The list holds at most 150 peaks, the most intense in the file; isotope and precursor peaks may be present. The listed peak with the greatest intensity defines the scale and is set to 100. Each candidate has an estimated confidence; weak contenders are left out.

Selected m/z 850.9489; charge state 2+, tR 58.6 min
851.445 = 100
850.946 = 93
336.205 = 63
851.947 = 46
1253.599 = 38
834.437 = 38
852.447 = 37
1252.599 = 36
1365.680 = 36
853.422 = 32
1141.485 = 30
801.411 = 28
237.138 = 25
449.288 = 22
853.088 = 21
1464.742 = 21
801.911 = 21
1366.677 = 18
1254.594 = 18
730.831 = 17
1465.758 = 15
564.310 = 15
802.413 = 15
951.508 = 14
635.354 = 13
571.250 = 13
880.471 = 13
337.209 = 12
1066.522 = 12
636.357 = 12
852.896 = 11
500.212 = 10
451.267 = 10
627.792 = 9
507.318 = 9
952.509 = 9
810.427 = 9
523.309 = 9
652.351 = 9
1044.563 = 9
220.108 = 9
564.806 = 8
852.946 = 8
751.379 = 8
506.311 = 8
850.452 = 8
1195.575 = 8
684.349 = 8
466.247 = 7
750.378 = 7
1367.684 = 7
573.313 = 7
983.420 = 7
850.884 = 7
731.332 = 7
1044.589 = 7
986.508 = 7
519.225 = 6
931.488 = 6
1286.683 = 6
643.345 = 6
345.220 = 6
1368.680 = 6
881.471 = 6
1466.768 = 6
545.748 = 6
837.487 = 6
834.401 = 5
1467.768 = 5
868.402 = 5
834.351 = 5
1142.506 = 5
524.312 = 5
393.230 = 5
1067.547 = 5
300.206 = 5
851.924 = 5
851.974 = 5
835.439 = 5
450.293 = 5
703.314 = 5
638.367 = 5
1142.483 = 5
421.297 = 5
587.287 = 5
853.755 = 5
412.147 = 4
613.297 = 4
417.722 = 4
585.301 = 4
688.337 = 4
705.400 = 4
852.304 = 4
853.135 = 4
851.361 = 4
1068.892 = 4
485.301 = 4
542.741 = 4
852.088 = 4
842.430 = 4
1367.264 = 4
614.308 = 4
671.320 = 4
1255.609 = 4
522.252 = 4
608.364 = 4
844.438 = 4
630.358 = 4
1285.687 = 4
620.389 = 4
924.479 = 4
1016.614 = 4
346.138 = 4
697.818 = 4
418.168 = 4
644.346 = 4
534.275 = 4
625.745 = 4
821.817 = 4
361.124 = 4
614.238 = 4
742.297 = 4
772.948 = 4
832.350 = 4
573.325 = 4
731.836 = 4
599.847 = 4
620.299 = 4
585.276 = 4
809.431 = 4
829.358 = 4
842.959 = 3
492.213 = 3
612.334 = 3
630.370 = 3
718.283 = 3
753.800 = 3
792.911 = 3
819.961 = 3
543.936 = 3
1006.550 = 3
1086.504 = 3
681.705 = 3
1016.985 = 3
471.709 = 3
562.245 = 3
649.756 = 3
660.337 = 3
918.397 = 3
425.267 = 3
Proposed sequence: VHVIGEDAAC[Propionamide]IAYIR (confident)
Precursor error: +6.9 ppm
Bonds covered: 10 of 14
Neutral mass: 1699.883 Da
Peak assignments: 451.267 = y3; 809.431 = y6; 880.471 = y7; 951.508 = y8; 1066.522 = y9; 1195.575 = y10; 1252.599 = y11; 1365.680 = y12; 1464.742 = y13; 801.411 = y14^2+; 237.138 = b2; 336.205 = b3; 449.288 = b4; 506.311 = b5; 635.354 = b6; 750.378 = b7; 842.430 = precursor-NH3^2+; 850.946 = precursor^2+; 337.209 = b3 isotope; 450.293 = b4 isotope; 801.911 = y14^2+ isotope; 802.413 = y14^2+ 2nd isotope; 851.445 = precursor^2+ isotope; 851.947 = precursor^2+ 2nd isotope; 881.471 = y7 isotope; 952.509 = y8 isotope; 1253.599 = y11 isotope; 1254.594 = y11 2nd isotope; 1366.677 = y12 isotope; 1367.684 = y12 2nd isotope; 1368.680 = y12 3rd isotope

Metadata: The sample under study is from Homo sapiens. Conditions of this sample: material: cerebral cortex; clinical group: chronic traumatic encephalopathy; extract: sarkosyl-insoluble fraction. Enzyme: trypsin. For these measurements the instrument was timsTOF Pro.